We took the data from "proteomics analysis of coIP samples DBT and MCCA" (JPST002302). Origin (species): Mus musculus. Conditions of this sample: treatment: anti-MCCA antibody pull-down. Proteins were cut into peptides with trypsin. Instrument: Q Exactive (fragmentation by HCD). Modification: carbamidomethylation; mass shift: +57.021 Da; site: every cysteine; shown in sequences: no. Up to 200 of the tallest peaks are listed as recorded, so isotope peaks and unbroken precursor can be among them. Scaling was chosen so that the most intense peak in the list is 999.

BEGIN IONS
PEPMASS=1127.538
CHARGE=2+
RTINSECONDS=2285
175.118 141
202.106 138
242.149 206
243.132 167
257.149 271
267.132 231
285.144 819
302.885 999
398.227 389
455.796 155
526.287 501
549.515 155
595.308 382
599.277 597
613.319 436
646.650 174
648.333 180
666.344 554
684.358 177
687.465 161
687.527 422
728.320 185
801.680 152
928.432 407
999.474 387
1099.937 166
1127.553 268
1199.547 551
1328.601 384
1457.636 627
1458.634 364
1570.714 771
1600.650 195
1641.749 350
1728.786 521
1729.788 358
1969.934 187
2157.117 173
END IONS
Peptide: (ac)-LELQSALEEAEASLEHEEGK, 90%
Mods: acetylation on the N-terminus
Formula: C95H152N24O39
Share of listed intensity explained: 74%
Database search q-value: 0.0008
Observed mass: 2253.061 Da
Residues whose order the peaks leave open: L1-E2, A10-E11, S13-L14, H16-K20
Peaks accounted for:
- int. LQ, 242.149
- int. EL, 243.132
- a2, 257.149
- b2-H2O, 267.132
- b2, 285.144
- b3, 398.227
- b4, 526.287
- b5-H2O, 595.308
- y5, 599.277
- b5, 613.319
- b6-H2O, 666.344
- b6, 684.358
- y6, 728.320
- y8, 928.432
- y9, 999.474
- y11, 1199.547
- y12, 1328.601
- y13, 1457.636
- y13 isotope, 1458.634
- y14, 1570.714
- y15, 1641.749
- y16, 1728.786
- y16 isotope, 1729.788
- y18, 1969.934